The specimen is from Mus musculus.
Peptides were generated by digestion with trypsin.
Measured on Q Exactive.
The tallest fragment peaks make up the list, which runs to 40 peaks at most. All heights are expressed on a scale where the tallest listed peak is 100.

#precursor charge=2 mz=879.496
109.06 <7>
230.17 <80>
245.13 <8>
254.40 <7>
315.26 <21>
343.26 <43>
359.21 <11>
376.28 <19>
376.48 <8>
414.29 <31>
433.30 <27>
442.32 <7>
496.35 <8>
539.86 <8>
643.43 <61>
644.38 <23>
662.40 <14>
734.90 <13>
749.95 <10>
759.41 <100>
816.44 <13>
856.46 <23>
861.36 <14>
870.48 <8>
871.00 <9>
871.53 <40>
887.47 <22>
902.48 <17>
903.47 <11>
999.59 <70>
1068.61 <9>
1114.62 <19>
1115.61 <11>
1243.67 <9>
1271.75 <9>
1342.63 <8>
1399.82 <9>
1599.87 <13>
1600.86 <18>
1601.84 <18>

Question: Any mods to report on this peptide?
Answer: Yes. What should be reported: a TMT 6/10/11-plex tag on the N-terminus, deamidation on N5 and a TMT 6/10/11-plex tag on K13.

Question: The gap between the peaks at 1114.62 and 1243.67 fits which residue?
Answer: Spacing 129.05 -> glutamate (E), residue mass 129.04.

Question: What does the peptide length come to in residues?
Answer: Residues: 13.

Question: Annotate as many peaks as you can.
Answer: whole tag = 230.17, a1 = 315.26, b1 = 343.26, y1 = 376.28, b2 = 414.29, y2 = 433.30, y4 = 643.43, b4 = 644.38, b5 = 759.41, b6 = 816.44, prec-NH3^2 = 871.00, y6 = 871.53, b7 = 887.47, y8 = 999.59, y9 = 1114.62, y10 = 1243.67

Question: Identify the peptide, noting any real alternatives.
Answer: (tmt)-IATEN(deam)GAPMPLGK(tmt), 0.99

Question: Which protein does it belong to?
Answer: Synaptic vesicle 2-related protein (Svop, Q8BFT9), residues 281 to 293.

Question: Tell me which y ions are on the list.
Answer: y1, y2, y4, y6, y8, y9 and y10.

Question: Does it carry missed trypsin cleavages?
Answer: Missed sites: 0.